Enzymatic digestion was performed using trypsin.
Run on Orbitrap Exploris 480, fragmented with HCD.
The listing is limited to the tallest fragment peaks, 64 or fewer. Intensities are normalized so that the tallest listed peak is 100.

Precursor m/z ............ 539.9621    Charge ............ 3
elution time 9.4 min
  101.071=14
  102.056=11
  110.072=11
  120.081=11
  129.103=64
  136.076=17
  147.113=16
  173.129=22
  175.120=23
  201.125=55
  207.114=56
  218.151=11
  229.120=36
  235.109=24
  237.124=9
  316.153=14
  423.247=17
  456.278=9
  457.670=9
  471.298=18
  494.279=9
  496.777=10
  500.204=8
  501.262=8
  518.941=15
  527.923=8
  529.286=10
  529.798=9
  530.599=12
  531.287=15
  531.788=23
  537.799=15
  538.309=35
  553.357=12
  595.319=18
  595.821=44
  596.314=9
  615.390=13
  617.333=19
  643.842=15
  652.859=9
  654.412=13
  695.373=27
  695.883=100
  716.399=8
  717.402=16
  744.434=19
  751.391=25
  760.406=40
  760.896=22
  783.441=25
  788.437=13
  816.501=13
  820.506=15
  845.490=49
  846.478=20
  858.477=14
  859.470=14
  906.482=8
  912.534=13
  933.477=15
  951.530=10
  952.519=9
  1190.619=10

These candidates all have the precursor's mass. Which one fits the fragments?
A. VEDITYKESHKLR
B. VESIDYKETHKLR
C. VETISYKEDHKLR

Choice B (VESIDYKETHKLR). Matched ions (b and y): 4 for A, 10 for B and 4 for C.

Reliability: 0.99
Explained peaks: 102.056 E immonium, 110.072 H immonium, 136.076 Y immonium, 175.120 y1, 201.125 a2, 229.120 b2, 316.153 b3, 456.278 y7++, 529.286 y8-NH3++, 537.799 y8++, 553.357 y4, 595.319 y9++, 654.412 y5, 695.373 y11++, 751.391 y12-NH3++, 783.441 y6